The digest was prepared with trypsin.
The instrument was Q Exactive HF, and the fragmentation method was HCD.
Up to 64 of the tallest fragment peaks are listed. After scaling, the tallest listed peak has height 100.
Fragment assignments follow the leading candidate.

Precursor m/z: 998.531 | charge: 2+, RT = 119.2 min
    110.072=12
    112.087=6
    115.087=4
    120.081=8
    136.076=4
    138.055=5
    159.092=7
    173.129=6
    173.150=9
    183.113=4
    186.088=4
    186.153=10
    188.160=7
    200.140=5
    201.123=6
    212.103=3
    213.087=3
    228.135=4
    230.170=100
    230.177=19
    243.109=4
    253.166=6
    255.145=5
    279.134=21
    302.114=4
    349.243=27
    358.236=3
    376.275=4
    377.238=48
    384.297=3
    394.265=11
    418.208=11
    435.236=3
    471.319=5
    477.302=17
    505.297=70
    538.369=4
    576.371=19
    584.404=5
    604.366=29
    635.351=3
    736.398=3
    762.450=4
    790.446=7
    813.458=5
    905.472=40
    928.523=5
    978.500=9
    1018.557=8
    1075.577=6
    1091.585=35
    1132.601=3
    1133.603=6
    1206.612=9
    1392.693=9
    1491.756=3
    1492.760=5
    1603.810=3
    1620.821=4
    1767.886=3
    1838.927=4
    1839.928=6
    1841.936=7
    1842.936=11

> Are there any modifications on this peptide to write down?
Yes, it bears a TMT 6/10/11-plex tag on the N-terminus.

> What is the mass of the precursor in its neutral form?
1995.047 Da. Working: subtract the proton mass 1.00728 from the m/z, then multiply by 2.

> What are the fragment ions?
112.087 imm(R-17) | 120.081 imm(F) | 136.076 imm(Y) | 159.092 imm(W) | 173.129 int. SI-28 | 183.113 int. SI-18 | 186.088 int. GQ | 200.140 int. QV-28 | 201.123 int. SI | 228.135 int. QV | 230.170 whole tag | 243.109 int. GGQ | 279.134 y2 | 302.114 int. WD | 349.243 a1 | 377.238 b1 | 418.208 y3-17 | 435.236 y3 | 477.302 a2 | 505.297 b2 | 576.371 a3 | 604.366 b3 | 635.351 y5 | 736.398 y6 | 762.450 a4 | 790.446 b4 | 905.472 b5 | 978.500 y9 | 1018.557 b6 | 1075.577 b7 | 1091.585 y10 | 1132.601 b8 | 1206.612 y11 | 1392.693 y12 | 1491.756 y13 | 1492.760 y13 iso1

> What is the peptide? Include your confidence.
[TMT6plex]-FQVWDLGGQTSIRPY
Est. probability: 0.99

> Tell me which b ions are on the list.
b1, b2, b3, b4, b5, b6, b7 and b8.

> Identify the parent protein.
ADP-ribosylation factor-like protein 1 (ARL1, P40616), residues 63 to 77.